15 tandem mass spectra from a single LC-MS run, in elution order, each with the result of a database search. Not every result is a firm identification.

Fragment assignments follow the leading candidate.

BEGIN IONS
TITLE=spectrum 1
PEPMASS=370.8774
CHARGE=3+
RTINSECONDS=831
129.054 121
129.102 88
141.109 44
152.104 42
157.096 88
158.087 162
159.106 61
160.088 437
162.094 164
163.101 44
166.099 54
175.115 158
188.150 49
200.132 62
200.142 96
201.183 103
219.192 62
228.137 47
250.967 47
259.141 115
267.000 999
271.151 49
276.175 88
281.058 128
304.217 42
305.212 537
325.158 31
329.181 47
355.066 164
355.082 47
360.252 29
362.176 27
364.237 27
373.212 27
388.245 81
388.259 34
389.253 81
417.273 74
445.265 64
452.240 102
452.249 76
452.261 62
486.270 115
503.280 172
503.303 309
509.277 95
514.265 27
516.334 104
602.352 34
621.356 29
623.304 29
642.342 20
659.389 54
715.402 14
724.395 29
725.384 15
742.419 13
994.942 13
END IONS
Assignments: 259.14 -> y2-NH3; 389.25 -> y3; 452.25 -> b1; 486.27 -> y4-NH3; 503.30 -> y4; 509.28 -> b2; 602.35 -> y5; 659.39 -> y6
Interpretation: (itraq8)-M(ox)GVNLTR (strong, 90%)

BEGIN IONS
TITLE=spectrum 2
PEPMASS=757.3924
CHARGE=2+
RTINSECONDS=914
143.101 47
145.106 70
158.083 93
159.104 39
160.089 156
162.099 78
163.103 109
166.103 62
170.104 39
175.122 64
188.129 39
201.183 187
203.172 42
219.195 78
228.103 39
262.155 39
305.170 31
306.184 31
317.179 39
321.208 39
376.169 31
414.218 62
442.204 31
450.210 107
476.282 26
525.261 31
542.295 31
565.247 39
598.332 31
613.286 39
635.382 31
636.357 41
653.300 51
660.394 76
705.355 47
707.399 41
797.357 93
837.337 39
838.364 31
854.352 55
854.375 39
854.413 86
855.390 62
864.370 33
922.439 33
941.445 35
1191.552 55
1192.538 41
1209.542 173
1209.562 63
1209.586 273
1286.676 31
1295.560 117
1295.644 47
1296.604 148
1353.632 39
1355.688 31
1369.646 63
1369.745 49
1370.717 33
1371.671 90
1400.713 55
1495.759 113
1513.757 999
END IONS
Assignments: 175.12 -> y1; 262.16 -> y2; 376.17 -> y3-NH3; 450.21 -> y4; 660.39 -> b3; 797.36 -> y7; 837.34 -> y8-NH3; 854.38 -> y8; 1286.68 -> y9; 1400.71 -> y10; 1513.76 -> precursor
Interpretation: (ac)-ANK(itraq8)GPSYGMSR (strong, 90%)

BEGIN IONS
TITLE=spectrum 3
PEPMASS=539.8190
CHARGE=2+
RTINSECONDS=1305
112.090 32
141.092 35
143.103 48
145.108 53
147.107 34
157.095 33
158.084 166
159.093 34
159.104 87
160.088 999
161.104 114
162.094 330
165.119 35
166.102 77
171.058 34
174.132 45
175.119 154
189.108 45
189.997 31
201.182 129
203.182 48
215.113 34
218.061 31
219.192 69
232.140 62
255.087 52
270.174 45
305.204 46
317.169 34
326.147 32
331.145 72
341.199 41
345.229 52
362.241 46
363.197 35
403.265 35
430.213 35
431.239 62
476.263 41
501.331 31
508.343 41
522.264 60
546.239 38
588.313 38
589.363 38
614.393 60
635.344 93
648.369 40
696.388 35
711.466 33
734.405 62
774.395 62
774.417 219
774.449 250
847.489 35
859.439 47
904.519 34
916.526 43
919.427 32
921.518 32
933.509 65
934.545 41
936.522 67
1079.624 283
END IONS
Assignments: 175.12 -> y1; 215.11 -> y2-NH3; 232.14 -> y2; 345.23 -> y3; 522.26 -> b2; 614.39 -> y6; 635.34 -> b3; 734.41 -> b4; 847.49 -> b5; 904.52 -> b6
Interpretation: (itraq8)-C(cam)GLVIGR (strong, 90%)

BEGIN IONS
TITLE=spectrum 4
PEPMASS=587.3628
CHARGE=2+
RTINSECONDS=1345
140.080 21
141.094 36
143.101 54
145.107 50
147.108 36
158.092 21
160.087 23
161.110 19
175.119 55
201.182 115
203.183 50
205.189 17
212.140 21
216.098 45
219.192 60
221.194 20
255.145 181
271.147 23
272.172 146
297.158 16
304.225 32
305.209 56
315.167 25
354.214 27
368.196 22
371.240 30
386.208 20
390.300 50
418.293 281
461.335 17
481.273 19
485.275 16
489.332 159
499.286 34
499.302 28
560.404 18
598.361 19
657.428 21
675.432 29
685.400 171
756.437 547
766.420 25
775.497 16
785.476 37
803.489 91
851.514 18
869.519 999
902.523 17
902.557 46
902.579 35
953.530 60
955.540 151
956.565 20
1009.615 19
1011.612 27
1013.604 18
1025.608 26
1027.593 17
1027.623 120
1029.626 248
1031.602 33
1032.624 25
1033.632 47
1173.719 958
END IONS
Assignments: 158.09 -> y1-NH3; 175.12 -> y1; 255.15 -> y2-NH3; 272.17 -> y2; 297.16 -> int VSQ-H2O; 315.17 -> int VSQ; 354.21 -> y3-NH3; 371.24 -> y3; 390.30 -> a1; 418.29 -> b1; 461.34 -> a2; 489.33 -> b2; 499.30 -> y4; 560.40 -> a3; 657.43 -> b4-H2O; 675.43 -> b4; 685.40 -> y6; 756.44 -> y7; 775.50 -> a5; 785.48 -> b5-H2O; 803.49 -> b5; 902.56 -> b6; 1173.72 -> precursor
Interpretation: (itraq8)-LAVSQVPR (very strong, 99%)

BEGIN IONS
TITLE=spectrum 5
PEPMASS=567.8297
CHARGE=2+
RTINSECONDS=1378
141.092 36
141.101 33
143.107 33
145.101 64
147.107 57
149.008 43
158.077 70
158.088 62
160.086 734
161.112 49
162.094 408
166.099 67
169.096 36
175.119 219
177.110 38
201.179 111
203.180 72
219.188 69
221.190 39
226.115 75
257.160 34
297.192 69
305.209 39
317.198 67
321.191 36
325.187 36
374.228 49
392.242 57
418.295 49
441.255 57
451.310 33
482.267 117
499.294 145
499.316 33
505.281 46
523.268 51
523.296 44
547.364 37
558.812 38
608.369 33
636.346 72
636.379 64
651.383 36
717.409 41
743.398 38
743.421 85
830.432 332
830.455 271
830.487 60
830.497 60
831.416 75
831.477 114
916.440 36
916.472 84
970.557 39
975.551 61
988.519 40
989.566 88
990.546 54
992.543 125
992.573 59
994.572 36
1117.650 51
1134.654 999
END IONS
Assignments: 175.12 -> y1; 257.16 -> y2-NH3; 305.21 -> whole tag; 392.24 -> b1; 482.27 -> y5-NH3; 499.29 -> y5; 505.28 -> b2-H2O; 608.37 -> a3; 636.38 -> b3; 743.42 -> y7; 1134.65 -> precursor
Interpretation: (itraq8)-SMIPAGVR (strong, 85%)

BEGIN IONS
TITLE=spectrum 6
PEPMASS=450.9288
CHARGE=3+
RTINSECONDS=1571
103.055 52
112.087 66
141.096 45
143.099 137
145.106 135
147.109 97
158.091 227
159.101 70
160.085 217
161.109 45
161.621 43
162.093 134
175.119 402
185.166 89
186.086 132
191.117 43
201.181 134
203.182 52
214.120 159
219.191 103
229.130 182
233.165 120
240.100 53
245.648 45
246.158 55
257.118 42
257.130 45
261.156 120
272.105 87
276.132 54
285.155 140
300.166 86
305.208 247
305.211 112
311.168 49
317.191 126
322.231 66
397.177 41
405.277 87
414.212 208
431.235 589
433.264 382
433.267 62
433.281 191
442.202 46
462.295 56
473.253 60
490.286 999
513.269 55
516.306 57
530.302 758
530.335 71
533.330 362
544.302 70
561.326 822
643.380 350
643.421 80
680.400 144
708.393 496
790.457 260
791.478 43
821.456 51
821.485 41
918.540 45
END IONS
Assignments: 112.09 -> imm R-NH3; 158.09 -> y1-NH3; 159.10 -> y3++; 175.12 -> y1; 186.09 -> int NA; 214.12 -> int VN; 229.13 -> y2-NH3; 246.16 -> y2; 276.13 -> int GAF; 285.16 -> int VNA; 300.17 -> y3-NH3; 305.21 -> whole tag; 317.19 -> y3; 405.28 -> a1; 414.21 -> y4-NH3; 431.24 -> y4; 433.27 -> b1; 462.30 -> a2; 490.29 -> b2; 513.27 -> y5-NH3; 530.30 -> y5; 533.33 -> a3; 544.30 -> b3-NH3; 561.33 -> b3; 643.38 -> y6; 680.40 -> a4; 708.39 -> b4; 790.46 -> y7; 821.49 -> b5
Interpretation: (itraq8)-QGAFLVNAAR (very strong, 99%)

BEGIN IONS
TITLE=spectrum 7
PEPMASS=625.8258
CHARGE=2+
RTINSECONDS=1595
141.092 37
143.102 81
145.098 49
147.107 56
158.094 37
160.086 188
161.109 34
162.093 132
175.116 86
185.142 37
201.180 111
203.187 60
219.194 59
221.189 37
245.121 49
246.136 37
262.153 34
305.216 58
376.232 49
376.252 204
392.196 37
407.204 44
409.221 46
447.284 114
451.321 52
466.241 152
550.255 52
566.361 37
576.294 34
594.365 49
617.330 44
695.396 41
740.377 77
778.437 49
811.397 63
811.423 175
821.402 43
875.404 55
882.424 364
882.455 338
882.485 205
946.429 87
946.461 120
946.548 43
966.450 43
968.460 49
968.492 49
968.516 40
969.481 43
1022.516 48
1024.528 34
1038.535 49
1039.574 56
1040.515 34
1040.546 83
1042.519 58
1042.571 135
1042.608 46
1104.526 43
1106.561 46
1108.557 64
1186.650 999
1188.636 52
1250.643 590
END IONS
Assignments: 158.09 -> y1-NH3; 175.12 -> y1; 245.12 -> y2-NH3; 262.15 -> y2; 376.25 -> b1; 392.20 -> y3-NH3; 409.22 -> y3; 447.28 -> b2; 566.36 -> a3; 594.37 -> b3; 695.40 -> b4; 740.38 -> y6-CH4SO; 778.44 -> b5-CH4SO; 875.40 -> y7; 1250.64 -> precursor
Interpretation: (itraq8)-AAFTM(ox)FSR (strong, 90%)

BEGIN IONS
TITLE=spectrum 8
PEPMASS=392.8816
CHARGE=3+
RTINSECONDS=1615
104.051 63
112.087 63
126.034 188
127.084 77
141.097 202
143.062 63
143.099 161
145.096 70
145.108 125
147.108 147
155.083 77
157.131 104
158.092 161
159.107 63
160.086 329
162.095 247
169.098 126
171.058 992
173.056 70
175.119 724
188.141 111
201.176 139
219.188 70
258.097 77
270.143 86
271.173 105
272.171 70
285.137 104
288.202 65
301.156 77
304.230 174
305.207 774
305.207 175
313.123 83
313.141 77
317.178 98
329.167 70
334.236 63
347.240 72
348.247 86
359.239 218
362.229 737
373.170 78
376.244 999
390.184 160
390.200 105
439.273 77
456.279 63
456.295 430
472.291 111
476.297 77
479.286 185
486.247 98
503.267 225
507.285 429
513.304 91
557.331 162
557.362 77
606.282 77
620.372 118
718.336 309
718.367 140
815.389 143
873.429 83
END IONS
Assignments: 112.09 -> imm R-NH3; 158.09 -> y1-NH3; 175.12 -> y1; 334.24 -> a1; 362.23 -> b1; 815.39 -> y6
Interpretation: (itraq8)-GIPDEWR (very weak, 30%)

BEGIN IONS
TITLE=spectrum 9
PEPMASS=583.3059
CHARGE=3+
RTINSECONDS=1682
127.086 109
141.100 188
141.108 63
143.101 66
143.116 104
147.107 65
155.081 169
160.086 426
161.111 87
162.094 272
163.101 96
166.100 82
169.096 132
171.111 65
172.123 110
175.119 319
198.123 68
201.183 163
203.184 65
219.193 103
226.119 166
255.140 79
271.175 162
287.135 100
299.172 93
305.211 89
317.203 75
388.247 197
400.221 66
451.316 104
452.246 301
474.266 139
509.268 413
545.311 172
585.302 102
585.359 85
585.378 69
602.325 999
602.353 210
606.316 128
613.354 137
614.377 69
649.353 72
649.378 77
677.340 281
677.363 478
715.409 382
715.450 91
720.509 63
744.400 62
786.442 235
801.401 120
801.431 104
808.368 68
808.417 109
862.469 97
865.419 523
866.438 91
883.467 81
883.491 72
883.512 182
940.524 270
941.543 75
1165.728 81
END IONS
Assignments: 127.09 -> int GP-CO; 155.08 -> int GP; 169.10 -> int PA; 171.11 -> int LG; 175.12 -> y1; 226.12 -> int GPA; 287.14 -> y2-NH3; 299.17 -> int LGAG; 305.21 -> whole tag; 400.22 -> y3-NH3; 452.25 -> b1; 474.27 -> y4; 509.27 -> b2; 585.30 -> y6-NH3; 602.33 -> y6; 606.32 -> b3; 677.36 -> b4; 715.41 -> y7; 744.40 -> b5-CH4SO; 786.44 -> y8; 865.42 -> b6; 883.49 -> y9; 940.52 -> y10
Interpretation: (itraq8)-M(ox)GPAMGPALGAGIER (very strong, 99%)

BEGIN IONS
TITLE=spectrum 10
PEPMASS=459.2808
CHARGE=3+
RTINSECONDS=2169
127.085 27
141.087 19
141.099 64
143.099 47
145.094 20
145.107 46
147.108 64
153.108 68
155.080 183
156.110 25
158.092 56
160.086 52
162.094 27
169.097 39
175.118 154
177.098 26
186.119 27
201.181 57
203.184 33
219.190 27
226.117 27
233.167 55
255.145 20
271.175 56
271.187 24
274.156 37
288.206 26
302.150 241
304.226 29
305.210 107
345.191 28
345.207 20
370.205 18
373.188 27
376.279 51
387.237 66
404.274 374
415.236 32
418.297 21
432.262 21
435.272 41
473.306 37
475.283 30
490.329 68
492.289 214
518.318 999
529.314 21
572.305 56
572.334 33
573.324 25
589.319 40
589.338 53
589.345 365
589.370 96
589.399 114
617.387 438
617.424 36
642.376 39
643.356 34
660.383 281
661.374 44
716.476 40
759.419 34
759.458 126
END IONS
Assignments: 127.09 -> int PG-CO; 155.08 -> int PG; 158.09 -> y1-NH3; 169.10 -> int AP; 175.12 -> y1; 226.12 -> int APG; 271.18 -> y2-NH3; 288.21 -> y2; 302.15 -> int PGF; 305.21 -> whole tag; 373.19 -> int APGF; 376.28 -> a1; 404.27 -> b1; 415.24 -> int PGFI; 435.27 -> y3; 490.33 -> a2; 492.29 -> y4; 518.32 -> b2; 589.35 -> y5; 589.40 -> a3; 617.39 -> b3; 643.36 -> y6-NH3; 660.38 -> y6; 759.46 -> y7
Interpretation: (itraq8)-VNVVAPGFIR (very strong, 99%)

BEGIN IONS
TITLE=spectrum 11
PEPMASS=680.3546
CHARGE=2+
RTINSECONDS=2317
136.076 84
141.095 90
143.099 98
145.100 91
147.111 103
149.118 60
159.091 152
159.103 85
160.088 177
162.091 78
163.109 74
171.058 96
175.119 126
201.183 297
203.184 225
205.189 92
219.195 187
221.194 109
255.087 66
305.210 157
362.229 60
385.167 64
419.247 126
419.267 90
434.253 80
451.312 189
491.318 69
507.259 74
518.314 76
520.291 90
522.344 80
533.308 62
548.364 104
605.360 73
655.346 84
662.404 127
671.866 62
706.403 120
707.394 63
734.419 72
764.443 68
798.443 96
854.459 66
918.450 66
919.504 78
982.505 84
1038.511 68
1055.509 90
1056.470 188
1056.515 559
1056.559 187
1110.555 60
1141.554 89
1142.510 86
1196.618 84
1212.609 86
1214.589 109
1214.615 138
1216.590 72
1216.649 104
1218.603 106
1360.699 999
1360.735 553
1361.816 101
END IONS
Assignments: 159.09 -> imm W; 175.12 -> y1; 305.21 -> whole tag; 362.23 -> b1; 419.25 -> b2; 507.26 -> y5; 1110.56 -> b8-H2O
Interpretation: (itraq8)-GGTWFAGFGR (strong, 90%)

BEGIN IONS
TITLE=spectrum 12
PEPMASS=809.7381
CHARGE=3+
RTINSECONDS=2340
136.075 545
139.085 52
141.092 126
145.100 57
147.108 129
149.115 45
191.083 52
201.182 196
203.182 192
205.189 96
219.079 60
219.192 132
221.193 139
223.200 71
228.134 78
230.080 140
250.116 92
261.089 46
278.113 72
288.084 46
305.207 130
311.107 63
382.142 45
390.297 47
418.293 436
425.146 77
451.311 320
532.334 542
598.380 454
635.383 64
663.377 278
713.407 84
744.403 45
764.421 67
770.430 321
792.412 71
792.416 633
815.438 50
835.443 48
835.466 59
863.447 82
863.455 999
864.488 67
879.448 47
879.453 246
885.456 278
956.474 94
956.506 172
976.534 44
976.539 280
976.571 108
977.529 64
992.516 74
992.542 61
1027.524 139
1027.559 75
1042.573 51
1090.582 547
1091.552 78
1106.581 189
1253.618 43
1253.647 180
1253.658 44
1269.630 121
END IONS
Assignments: 136.08 -> imm Y; 191.08 -> int M(ox)A-CO; 219.08 -> int M(ox)A; 228.13 -> int IN; 250.12 -> int NY-CO; 261.09 -> int ME; 278.11 -> int NY; 311.11 -> int YM(ox); 382.14 -> int YM(ox)A; 390.30 -> a1; 418.29 -> b1; 425.15 -> int NYM(ox); 451.31 -> y1; 532.33 -> b2; 598.38 -> y2; 635.38 -> a3; 663.38 -> b3; 713.41 -> y3; 764.42 -> a4; 770.43 -> y4; 792.42 -> b4; 863.46 -> b5; 885.46 -> y5; 956.51 -> y6; 976.54 -> b6; 1027.52 -> y7; 1090.58 -> b7; 1253.65 -> b8
Interpretation: (itraq8)-LNMEAINYM(ox)AADGDFK(itraq8) (very strong, 99%)

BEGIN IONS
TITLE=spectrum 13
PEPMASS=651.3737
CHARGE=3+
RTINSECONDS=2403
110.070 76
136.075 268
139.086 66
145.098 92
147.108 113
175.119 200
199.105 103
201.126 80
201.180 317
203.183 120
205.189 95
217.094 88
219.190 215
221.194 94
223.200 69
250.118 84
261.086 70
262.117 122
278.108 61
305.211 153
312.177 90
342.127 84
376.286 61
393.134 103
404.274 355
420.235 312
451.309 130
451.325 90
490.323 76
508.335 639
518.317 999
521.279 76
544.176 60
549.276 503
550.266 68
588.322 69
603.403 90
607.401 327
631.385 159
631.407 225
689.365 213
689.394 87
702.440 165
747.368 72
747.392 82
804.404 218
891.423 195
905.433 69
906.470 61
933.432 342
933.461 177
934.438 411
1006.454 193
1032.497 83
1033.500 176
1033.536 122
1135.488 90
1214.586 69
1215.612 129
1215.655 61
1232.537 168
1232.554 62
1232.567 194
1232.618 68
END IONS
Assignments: 305.21 -> whole tag; 420.24 -> b1; 451.33 -> y1; 490.32 -> y2-H2O; 508.34 -> y2; 521.28 -> a2; 549.28 -> b2; 607.40 -> y3; 747.39 -> b4; 804.40 -> b5; 933.46 -> b6; 1032.50 -> b7; 1214.59 -> b9-H2O; 1232.62 -> b9
Interpretation: (itraq8)-DEPTGEVLSLVGK(itraq8) (very strong, 99%)

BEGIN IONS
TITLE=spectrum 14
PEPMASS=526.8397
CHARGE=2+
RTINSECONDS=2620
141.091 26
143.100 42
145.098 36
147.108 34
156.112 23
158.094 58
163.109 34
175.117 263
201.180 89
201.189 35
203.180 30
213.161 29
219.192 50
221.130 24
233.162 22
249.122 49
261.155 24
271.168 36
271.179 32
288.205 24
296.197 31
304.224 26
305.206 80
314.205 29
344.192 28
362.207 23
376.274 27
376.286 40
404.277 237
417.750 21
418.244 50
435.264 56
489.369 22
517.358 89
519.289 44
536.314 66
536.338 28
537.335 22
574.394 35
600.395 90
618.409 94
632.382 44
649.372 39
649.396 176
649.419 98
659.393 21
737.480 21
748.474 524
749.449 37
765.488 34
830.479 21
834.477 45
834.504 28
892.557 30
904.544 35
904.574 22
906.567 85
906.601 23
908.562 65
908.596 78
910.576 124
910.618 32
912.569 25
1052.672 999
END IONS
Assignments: 376.29 -> a1; 404.28 -> b1; 649.40 -> y6; 765.49 -> b4; 1052.67 -> precursor
Interpretation: (itraq8)-VVYVLGV (weak, 60%)

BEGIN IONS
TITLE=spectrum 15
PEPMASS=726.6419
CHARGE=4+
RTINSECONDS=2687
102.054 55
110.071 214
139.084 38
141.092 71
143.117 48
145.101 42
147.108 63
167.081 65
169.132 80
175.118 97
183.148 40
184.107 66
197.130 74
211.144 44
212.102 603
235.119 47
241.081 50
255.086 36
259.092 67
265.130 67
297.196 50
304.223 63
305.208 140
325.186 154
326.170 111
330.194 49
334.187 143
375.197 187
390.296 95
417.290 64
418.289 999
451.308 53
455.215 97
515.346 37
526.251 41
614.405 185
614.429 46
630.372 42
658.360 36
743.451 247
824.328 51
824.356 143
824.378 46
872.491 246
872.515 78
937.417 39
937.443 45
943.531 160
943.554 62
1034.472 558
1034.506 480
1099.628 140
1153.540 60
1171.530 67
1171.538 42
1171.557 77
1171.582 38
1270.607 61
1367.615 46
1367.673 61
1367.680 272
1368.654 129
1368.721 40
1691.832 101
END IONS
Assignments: 102.05 -> imm E; 110.07 -> imm H; 175.12 -> y1; 183.15 -> int IP-CO; 184.11 -> int PN-CO; 211.14 -> int IP; 212.10 -> int PN; 235.12 -> int HP; 241.08 -> int EE-H2O; 259.09 -> int EE; 325.19 -> int IPN; 326.17 -> int PVE; 334.19 -> int PVH; 375.20 -> y3; 390.30 -> a1; 418.29 -> b1; 455.22 -> int PVEE; 515.35 -> b2; 526.25 -> int PVEEA; 614.43 -> b3; 658.36 -> int PNIPVH; 743.45 -> b4; 824.36 -> y7; 872.52 -> b5; 937.44 -> y8; 943.53 -> b6; 1034.51 -> y9; 1099.63 -> b8; 1153.54 -> y10-H2O; 1171.56 -> y10; 1270.61 -> y11; 1367.67 -> y12; 1691.83 -> y15
Interpretation: (itraq8)-LPVEEAVGIPNIPVHPIGYNDAER (very strong, 99%)

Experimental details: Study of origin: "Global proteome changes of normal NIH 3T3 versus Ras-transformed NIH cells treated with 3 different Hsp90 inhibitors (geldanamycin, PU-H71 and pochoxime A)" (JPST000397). The specimen is from Mus musculus. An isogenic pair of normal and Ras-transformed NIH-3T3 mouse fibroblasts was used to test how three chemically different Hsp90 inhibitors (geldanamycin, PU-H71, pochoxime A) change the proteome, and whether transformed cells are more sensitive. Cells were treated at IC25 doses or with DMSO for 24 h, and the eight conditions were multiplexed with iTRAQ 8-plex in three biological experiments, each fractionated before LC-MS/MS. Sample conditions: material: cultured fibroblast cells; time: 24 h treatment; medium: DMEM with 10% fetal bovine serum; mixed in run: normal NIH-3T3 and Ras-transformed NIH-3T3 cells treated with vehicle (DMSO), geldanamycin, PU-H71 or pochoxime A. Protease used: trypsin. Spectrometer: TripleTOF 5600.